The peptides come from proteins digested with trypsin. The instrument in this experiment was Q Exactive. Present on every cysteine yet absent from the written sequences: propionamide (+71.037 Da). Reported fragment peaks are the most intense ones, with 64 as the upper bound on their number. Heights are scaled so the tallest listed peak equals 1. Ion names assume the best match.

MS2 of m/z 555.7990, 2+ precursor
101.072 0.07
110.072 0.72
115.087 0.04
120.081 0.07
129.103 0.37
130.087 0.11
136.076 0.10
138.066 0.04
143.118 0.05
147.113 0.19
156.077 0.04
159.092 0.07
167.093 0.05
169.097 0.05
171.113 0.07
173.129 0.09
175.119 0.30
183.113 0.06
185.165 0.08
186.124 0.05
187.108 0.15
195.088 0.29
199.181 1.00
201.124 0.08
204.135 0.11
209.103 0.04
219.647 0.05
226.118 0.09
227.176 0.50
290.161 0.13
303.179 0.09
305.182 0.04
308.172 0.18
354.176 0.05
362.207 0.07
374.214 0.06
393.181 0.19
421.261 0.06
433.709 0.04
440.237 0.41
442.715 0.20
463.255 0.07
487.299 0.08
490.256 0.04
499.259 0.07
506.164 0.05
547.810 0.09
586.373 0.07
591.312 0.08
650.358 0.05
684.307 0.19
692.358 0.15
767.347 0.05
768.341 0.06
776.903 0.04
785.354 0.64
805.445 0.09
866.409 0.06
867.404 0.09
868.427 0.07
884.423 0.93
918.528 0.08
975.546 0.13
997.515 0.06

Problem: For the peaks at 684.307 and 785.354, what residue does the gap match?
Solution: The separation is 101.047, consistent with threonine (T) at residue mass 101.048.

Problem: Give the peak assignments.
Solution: 175.119 -> y1 +R | 303.179 -> y2 +Q | 440.237 -> y3 +H | 684.307 -> y5 +ED | 785.354 -> y6 +T | 393.181 -> y6^2+ | 884.423 -> y7 +V | 442.715 -> y7^2+ | 997.515 -> y8 +I | 499.259 -> y8^2+ | 227.176 -> b2 +LI | 767.347 -> y6-18 | 866.409 -> y7-18 | 867.404 -> y7-17 | 433.709 -> y7-18^2+ | 490.256 -> y8-18^2+ | 199.181 -> a2 | 173.129 -> int(VT-28) | 183.113 -> int(VT-18) | 201.124 -> int(VT) | 101.072 -> immonium Q | 110.072 -> immonium H

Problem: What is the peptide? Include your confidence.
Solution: LIVTEDHQR [very high]

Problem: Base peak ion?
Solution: Peak m/z 199.181 -> a2: the first 2 residues (LI), charge 1+, minus CO.

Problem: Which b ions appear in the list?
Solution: b2.

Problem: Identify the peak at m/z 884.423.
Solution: The annotation at m/z 884.423 is y7, which stands for the last 7 residues (VTEDHQR), charge 1+.